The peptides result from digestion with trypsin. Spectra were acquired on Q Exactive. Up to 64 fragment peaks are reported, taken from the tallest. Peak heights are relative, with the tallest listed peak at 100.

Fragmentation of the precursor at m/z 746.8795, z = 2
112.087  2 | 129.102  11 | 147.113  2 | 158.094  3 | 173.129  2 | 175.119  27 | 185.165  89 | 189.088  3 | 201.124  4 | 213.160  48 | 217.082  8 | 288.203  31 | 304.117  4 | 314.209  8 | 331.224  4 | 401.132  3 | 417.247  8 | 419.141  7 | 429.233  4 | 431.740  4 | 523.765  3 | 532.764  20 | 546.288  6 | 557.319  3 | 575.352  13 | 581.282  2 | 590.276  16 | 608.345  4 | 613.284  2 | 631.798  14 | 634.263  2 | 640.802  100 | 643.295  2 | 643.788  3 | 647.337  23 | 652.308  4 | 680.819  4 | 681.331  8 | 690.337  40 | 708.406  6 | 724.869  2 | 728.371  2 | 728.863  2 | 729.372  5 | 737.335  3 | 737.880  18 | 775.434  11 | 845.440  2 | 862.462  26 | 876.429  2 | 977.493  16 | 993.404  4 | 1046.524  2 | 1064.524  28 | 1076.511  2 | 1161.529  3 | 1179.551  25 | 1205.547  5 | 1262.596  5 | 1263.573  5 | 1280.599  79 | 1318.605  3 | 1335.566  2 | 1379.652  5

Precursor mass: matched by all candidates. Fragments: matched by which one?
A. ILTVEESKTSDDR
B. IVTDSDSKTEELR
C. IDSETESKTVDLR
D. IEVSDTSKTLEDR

Chosen: B (IVTDSDSKTEELR). Ion types: b and y; matched: 3 for A, 21 for B, 5 for C and 6 for D.

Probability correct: 99%
Annotation: 175.119 y1; 288.203 y2; 417.247 y3; 546.288 y4; 647.337 y5; 775.434 y6; 862.462 y7; 431.740 y7^2; 977.493 y8; 1064.524 y9; 532.764 y9^2; 1179.551 y10; 590.276 y10^2; 1280.599 y11; 640.802 y11^2; 690.337 y12^2; 213.160 b2; 314.209 b3; 429.233 b4; 1076.511 b10; 1205.547 b11; 158.094 y1-NH3; 845.440 y7-NH3; 523.765 y9-H2O^2; 1161.529 y10-H2O; 1262.596 y11-H2O; 1263.573 y11-NH3; 631.798 y11-H2O^2; 681.331 y12-H2O^2; 613.284 b6-H2O; 185.165 a2; 737.880 p-H2O^2; 173.129 internal VT-CO; 189.088 internal TD-CO; 201.124 internal VT; 217.082 internal TD; 304.117 internal TDS; 419.141 internal TDSD; 112.087 imm(R-NH3)